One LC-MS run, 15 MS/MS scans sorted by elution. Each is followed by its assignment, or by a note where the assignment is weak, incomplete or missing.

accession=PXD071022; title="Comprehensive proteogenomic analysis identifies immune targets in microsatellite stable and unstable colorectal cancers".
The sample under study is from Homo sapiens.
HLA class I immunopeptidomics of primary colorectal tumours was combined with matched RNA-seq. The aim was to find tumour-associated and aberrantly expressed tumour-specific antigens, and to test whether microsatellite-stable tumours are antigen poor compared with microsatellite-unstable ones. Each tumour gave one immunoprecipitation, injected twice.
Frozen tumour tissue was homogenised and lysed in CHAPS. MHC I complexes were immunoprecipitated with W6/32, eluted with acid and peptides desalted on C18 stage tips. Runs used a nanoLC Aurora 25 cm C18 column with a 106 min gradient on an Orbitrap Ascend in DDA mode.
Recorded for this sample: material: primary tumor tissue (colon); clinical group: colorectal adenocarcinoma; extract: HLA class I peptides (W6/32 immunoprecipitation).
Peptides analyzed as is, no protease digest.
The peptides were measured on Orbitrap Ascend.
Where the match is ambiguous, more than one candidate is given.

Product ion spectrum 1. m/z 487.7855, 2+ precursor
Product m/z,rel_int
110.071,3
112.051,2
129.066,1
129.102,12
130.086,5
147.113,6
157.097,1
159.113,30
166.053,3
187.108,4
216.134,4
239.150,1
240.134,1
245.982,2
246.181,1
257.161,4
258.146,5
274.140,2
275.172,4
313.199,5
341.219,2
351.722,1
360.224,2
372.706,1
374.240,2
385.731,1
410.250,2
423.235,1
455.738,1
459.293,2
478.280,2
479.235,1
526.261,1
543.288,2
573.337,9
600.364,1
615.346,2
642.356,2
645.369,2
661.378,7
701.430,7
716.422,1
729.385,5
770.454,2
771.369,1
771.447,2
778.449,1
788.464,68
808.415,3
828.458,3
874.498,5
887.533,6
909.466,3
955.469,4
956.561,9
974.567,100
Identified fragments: 147.113 = y1 +K, 246.181 = y2 +V, 360.224 = y3 +N, 459.293 = y4 +V, 573.337 = y5 +N, 701.430 = y6 +K, 788.464 = y7 +S, 887.533 = y8 +V, 187.108 = b2 +SV, 274.140 = b3 +S, 615.346 = b6 +KNV, 729.385 = b7 +N, 828.458 = b8 +V, 129.102 = y1-H2O, 130.086 = y1-NH3, 770.454 = y7-H2O, 385.731 = y7-H2O²⁺, 159.113 = a2, 974.567 = p, 216.134 = int(SK)
Possible peptides:
* SVSKNVNVK (prob. 0.99)

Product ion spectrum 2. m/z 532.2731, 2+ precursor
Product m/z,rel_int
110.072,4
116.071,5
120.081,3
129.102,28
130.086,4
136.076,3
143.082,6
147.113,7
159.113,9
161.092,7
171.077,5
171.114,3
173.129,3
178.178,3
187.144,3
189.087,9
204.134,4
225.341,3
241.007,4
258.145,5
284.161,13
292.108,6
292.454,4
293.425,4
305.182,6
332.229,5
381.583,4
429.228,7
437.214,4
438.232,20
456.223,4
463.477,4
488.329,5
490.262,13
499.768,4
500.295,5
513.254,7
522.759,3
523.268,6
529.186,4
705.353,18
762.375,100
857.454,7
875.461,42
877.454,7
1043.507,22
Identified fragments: 147.113 = y1 +K, 204.134 = y2 +G, 305.182 = y3 +T, 490.262 = y5 +GQ, 705.353 = y7 +SQ, 762.375 = y8 +G, 875.461 = y9 +L, 438.232 = y9²⁺, 189.087 = b2 +ST, 129.102 = y1-H2O, 130.086 = y1-NH3, 857.454 = y9-H2O, 429.228 = y9-H2O²⁺, 171.077 = b2-H2O, 284.161 = b3-H2O, 161.092 = a2, 523.268 = p-H2O²⁺, 171.114 = int(LG), 258.145 = int(LGS)
Possible peptides:
* STLGSQGQTGK (prob. 0.99)

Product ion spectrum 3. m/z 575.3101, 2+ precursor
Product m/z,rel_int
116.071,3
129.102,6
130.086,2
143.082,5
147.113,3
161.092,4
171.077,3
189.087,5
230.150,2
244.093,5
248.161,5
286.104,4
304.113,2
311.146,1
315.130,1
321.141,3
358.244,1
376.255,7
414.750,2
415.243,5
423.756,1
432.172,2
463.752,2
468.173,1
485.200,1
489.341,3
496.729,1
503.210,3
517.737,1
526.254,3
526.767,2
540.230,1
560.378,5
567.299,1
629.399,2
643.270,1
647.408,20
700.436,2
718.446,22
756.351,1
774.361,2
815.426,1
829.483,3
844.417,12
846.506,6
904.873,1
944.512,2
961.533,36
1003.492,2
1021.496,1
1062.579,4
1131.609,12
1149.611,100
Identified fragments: 147.113 = y1 +K, 248.161 = y2 +T, 376.255 = y3 +K, 489.341 = y4 +I, 560.378 = y5 +A, 647.408 = y6 +S, 718.446 = y7 +A, 846.506 = y8 +Q, 423.756 = y8²⁺, 961.533 = y9 +D, 1062.579 = y10 +T, 189.087 = b2 +ST, 304.113 = b3 +D, 432.172 = b4 +Q, 503.210 = b5 +A, 774.361 = b8 +SAI, 129.102 = y1-H2O, 130.086 = y1-NH3, 230.150 = y2-H2O, 358.244 = y3-H2O, 629.399 = y6-H2O, 700.436 = y7-H2O, 829.483 = y8-NH3, 414.750 = y8-H2O²⁺, 415.243 = y8-NH3²⁺, 944.512 = y9-NH3, 171.077 = b2-H2O, 286.104 = b3-H2O, 485.200 = b5-H2O, 643.270 = b7-H2O, 756.351 = b8-H2O, 161.092 = a2, 1149.611 = p, 244.093 = int(DQ), 315.130 = int(DQA)
Possible peptides:
* STDQASAIKTK (prob. 0.99)

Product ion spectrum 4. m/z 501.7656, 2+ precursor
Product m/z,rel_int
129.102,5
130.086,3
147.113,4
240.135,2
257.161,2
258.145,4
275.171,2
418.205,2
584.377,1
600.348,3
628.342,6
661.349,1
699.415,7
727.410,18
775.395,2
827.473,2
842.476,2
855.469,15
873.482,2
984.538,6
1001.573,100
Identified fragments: 147.113 = y1 +K, 661.349 = y7, 775.395 = y8 +N, 129.102 = y1-H2O, 130.086 = y1-NH3, 258.145 = y2-H2O
Possible peptides:
* QVNGGTVAEK (prob. 0.90)

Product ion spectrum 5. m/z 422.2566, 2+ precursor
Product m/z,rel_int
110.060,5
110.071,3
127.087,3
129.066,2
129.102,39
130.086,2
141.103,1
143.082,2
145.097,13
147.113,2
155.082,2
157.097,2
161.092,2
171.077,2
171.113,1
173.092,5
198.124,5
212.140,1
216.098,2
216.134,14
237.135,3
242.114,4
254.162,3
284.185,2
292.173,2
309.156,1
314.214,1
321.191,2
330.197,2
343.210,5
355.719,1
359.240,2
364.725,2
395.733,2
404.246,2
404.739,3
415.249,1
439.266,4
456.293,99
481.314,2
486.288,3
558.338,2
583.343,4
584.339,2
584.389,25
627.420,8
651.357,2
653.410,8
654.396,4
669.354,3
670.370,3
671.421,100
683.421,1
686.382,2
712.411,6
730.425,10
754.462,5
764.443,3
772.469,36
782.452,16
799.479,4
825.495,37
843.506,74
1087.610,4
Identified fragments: 359.240 = y3 +RAL, 456.293 = y4 +P, 584.389 = y5 +K, 671.421 = y6 +S, 772.469 = y7 +T, 173.092 = b2 +AT, 321.191 = b6²⁺, 712.411 = b7 +A, 439.266 = y4-NH3, 284.185 = y5-NH3²⁺, 653.410 = y6-H2O, 654.396 = y6-NH3, 754.462 = y7-H2O, 155.082 = b2-H2O, 242.114 = b3-H2O, 145.097 = a2, 843.506 = p, 198.124 = int(SK-H2O), 216.134 = int(SK), 254.162 = int(PR)
Possible peptides:
* ATSKPRAL (prob. 0.99)

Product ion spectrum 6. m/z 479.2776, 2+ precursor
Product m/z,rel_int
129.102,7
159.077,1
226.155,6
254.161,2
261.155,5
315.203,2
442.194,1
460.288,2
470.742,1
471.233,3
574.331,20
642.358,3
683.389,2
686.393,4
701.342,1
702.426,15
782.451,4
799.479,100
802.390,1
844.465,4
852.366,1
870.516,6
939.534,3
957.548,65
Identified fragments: 460.288 = y4, 574.331 = y5 +N, 702.426 = y6 +K, 799.479 = y7 +P, 870.516 = y8 +A, 159.077 = b2 +SA, 782.451 = y7-NH3, 957.548 = p, 226.155 = int(PK)
Possible peptides:
* SAPKNARTL (prob. 0.99)

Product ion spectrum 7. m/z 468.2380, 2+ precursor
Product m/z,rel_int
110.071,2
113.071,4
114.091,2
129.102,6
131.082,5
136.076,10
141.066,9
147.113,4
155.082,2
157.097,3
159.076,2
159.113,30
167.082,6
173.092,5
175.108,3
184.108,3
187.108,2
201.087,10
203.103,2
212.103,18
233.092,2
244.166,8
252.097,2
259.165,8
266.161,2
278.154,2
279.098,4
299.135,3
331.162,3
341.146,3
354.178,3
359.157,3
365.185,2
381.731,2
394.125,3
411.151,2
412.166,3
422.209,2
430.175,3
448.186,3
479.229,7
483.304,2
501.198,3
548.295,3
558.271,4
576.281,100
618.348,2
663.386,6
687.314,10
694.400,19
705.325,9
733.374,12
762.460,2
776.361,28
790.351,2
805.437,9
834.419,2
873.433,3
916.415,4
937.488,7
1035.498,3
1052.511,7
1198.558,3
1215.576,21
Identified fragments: 147.113 = y1 +K, 244.166 = y2 +P, 618.348 = y6, 733.374 = y7 +D, 834.419 = y8 +T, 203.103 = b2 +TT, 129.102 = y1-H2O, 175.108 = a2
Possible peptides:
* TTDTSSVPK (prob. 0.90)
Probably co-isolated: GTAEPGGSMK, charge 2, m/z 467.72; its peaks: 159.076 = b2, 278.154 = y2, 359.157 = b4, 365.185 = y3, 422.209 = y4, 479.229 = y5, 576.281 = y6, 705.325 = y7, 776.361 = y8

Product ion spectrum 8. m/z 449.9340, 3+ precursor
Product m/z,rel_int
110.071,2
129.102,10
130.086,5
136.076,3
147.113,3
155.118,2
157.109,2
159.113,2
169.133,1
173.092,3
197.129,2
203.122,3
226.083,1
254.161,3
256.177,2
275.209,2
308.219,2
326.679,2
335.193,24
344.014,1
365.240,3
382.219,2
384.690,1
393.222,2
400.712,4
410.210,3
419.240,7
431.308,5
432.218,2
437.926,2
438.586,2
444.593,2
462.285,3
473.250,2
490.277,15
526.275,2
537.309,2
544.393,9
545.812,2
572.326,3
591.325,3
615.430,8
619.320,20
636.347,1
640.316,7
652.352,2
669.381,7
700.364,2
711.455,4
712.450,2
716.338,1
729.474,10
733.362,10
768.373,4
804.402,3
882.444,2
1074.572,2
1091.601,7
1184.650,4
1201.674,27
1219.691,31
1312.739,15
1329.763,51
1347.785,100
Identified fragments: 147.113 = y1 +K, 275.209 = y2 +K, 431.308 = y3 +R, 544.393 = y4 +I, 615.430 = y5 +A, 308.219 = y5²⁺, 729.474 = y6 +N, 365.240 = y6²⁺, 256.177 = b2 +RV, 419.240 = b3 +Y, 490.277 = b4 +A, 619.320 = b5 +E, 733.362 = b6 +N, 804.402 = b7 +A, 1201.674 = b10 +IRK, 129.102 = y1-H2O, 130.086 = y1-NH3, 712.450 = y6-NH3, 473.250 = b4-NH3, 716.338 = b6-NH3, 1184.650 = b10-NH3, 462.285 = a4, 591.325 = a5, 1347.785 = p, 136.076 = immonium Y
Possible peptides:
* RVYAENAIRKK (prob. 0.99)

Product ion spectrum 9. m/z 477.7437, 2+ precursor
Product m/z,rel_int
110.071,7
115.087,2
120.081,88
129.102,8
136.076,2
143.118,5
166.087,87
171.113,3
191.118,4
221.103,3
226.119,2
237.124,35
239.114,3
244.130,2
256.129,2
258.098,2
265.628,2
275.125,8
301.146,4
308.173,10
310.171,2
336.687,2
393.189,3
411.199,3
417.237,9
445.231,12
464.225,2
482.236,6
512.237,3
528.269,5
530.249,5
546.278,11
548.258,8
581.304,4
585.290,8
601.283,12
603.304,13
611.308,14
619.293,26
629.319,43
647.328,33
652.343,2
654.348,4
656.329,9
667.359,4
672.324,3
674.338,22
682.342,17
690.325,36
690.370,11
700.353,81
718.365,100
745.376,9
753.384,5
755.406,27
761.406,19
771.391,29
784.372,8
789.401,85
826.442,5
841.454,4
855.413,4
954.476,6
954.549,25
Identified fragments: 166.087 = y1 +F, 237.124 = y2 +A, 784.372 = y7, 855.413 = y8 +A, 171.113 = b2 +VA, 308.173 = b3 +H, 445.231 = b4 +H, 546.278 = b5 +T, 647.328 = b6 +T, 718.365 = b7 +A, 789.401 = b8 +A, 528.269 = b5-H2O, 629.319 = b6-H2O, 700.353 = b7-H2O, 771.391 = b8-H2O, 143.118 = a2, 417.237 = a4, 690.370 = a7, 761.406 = a8, 954.476 = p, 221.103 = int(HT-H2O), 226.119 = int(TAA-H2O), 239.114 = int(HT), 244.130 = int(TAA), 275.125 = int(HH), 411.199 = int(HTTA), 110.071 = immonium H, 120.081 = immonium F
Possible peptides:
* VAHHTTAAF (prob. 0.99)

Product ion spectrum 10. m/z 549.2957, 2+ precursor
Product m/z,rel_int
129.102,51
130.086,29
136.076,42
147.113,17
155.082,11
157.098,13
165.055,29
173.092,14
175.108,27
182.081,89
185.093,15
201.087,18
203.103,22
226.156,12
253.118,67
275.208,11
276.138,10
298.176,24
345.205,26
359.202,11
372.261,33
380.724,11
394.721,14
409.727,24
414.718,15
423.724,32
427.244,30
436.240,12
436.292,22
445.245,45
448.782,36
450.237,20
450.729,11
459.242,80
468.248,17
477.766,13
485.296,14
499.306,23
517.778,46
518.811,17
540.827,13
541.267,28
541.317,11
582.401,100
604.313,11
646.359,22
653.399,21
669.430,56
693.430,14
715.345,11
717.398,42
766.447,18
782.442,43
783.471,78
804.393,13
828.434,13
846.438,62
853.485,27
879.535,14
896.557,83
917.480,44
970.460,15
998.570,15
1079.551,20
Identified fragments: 147.113 = y1 +K, 275.208 = y2 +K, 372.261 = y3 +P, 582.401 = y5 +PL, 477.766 = y8²⁺ +NEE, 129.102 = y1-H2O, 130.086 = y1-NH3, 693.430 = y6-H2O
Possible peptides:
* (+42.01)-TNEEPLPKK (prob. 0.90)
Probably co-isolated: KM(+15.99)KEIAEAY, charge 2, m/z 549.78; its peaks: 182.081 = y1, 253.118 = y2, 276.138 = b2, 646.359 = b5, 717.398 = b6, 846.438 = b7, 917.480 = b8, 970.460 = y8

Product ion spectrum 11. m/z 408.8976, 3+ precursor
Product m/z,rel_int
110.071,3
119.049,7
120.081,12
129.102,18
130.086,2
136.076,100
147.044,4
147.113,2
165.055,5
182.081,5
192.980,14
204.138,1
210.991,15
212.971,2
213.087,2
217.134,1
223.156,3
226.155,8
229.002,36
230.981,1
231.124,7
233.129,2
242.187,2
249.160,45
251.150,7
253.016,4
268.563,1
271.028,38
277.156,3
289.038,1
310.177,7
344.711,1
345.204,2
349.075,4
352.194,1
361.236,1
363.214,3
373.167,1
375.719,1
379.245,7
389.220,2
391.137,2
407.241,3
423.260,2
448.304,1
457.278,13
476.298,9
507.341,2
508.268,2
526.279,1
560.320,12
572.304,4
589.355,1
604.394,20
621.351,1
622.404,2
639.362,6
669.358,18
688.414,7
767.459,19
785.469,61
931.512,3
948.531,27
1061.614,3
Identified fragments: 182.081 = y1 +Y, 310.177 = y2 +K, 423.260 = y3 +L, 560.320 = y4 +H, 688.414 = y5 +K, 344.711 = y5²⁺, 785.469 = y6 +P, 948.531 = y7 +Y, 1061.614 = y8 +I, 277.156 = b2 +YI, 931.512 = y7-NH3, 249.160 = a2, 223.156 = int(HL-CO), 226.155 = int(PK), 242.187 = int(LK), 251.150 = int(HL), 363.214 = int(PKH), 379.245 = int(KHL), 389.220 = int(YPK), 476.298 = int(PKHL), 507.341 = int(KHLK), 526.279 = int(YPKH), 604.394 = int(PKHLK), 110.071 = immonium H, 136.076 = immonium Y
Possible peptides:
* YIYPKHLKY (prob. 0.99)

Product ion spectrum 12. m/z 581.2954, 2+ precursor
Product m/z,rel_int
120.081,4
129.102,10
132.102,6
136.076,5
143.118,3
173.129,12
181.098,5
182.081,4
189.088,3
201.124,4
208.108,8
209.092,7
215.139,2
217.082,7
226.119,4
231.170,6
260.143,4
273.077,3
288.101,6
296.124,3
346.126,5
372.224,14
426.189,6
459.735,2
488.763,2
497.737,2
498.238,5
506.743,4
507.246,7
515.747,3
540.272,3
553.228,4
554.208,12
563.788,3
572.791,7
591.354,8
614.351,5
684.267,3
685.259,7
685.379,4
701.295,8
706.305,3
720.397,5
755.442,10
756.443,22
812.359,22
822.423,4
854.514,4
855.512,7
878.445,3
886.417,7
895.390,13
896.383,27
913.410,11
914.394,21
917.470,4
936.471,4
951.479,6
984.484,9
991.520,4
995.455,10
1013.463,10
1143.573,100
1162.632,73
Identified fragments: 132.102 = y1 +L, 231.170 = y2 +V, 591.354 = y5 +MKT, 720.397 = y6 +E, 936.471 = y8 +SE, 226.119 = b2 +QP, 515.747 = b9²⁺, 459.735 = y8-H2O²⁺, 208.108 = b2-H2O, 209.092 = b2-NH3, 296.124 = b3-NH3, 553.228 = b5-H2O, 554.208 = b5-NH3, 684.267 = b6-H2O, 812.359 = b7-H2O, 913.410 = b8-H2O, 914.394 = b8-NH3, 1013.463 = b9-NH3, 506.743 = b9-H2O²⁺, 346.126 = int(SEE)
Possible peptides:
* QPSEEMKTVL (prob. 0.99)

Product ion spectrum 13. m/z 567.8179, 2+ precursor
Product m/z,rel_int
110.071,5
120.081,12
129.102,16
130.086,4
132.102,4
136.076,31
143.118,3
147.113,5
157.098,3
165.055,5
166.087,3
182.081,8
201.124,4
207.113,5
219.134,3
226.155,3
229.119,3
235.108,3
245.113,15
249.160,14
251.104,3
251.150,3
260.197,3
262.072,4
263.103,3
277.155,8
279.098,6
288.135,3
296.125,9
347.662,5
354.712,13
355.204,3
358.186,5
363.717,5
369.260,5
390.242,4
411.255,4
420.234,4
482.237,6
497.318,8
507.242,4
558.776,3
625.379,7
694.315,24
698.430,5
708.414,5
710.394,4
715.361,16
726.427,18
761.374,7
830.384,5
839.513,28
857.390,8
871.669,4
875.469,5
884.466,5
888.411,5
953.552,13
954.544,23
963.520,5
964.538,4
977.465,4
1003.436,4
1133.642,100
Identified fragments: 182.081 = y1 +Y, 296.125 = y2 +N, 369.260 = b3 +RVL, 497.318 = b4 +Q, 249.160 = b4²⁺, 625.379 = b5 +Q, 726.427 = b6 +T, 363.717 = b6²⁺, 839.513 = b7 +L, 953.552 = b8 +N, 279.098 = y2-NH3, 708.414 = b6-H2O, 354.712 = b6-H2O²⁺, 355.204 = b6-NH3²⁺, 411.255 = b7-H2O²⁺, 698.430 = a6, 136.076 = immonium Y
Possible peptides:
* RVLQQTLNY (prob. 0.99)

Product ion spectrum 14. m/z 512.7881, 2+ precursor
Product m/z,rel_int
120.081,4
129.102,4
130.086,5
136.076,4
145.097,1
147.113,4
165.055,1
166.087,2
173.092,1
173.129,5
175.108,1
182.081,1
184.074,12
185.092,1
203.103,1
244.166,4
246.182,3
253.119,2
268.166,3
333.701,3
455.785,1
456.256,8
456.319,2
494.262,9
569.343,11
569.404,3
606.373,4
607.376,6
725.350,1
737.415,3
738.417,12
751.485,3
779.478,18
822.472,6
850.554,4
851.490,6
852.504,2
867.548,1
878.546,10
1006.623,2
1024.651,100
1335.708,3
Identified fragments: 147.113 = y1 +K, 822.472 = y8, 203.103 = b2 +TT, 129.102 = y1-H2O, 130.086 = y1-NH3, 185.092 = b2-H2O, 175.108 = a2, 120.081 = immonium F
Possible peptides:
* TTATGVFSLK (prob. 0.60)
Probably co-isolated: RALDIPLVK, charge 2, m/z 512.83; its peaks: 246.182 = y2, 456.256 = b4, 456.319 = y4, 569.343 = b5, 569.404 = y5, 779.478 = b7, 878.546 = b8

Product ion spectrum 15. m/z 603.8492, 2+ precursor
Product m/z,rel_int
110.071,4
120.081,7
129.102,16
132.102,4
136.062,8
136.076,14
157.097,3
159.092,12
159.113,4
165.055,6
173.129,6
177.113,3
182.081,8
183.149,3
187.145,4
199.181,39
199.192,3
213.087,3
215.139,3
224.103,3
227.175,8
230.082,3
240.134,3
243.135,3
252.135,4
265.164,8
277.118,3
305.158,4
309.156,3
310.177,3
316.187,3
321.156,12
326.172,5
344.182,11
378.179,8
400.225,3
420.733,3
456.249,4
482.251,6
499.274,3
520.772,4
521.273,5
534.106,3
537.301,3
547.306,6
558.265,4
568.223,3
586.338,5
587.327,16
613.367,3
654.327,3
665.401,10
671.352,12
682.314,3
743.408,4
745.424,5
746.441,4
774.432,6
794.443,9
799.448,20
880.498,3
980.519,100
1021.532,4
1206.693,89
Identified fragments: 182.081 = y1 +Y, 310.177 = y2 +K, 537.301 = y4 +NL, 665.401 = y5 +K, 794.443 = y6 +E, 980.519 = y7 +W, 547.306 = y8²⁺ +I, 227.175 = b2 +LI, 482.251 = y7-NH3²⁺, 880.498 = b7-NH3, 199.181 = a2, 1206.693 = p, 558.265 = int(WEKN), 136.076 = immonium Y, 159.092 = immonium W
Possible peptides:
* LIWEKNLKY (prob. 0.99)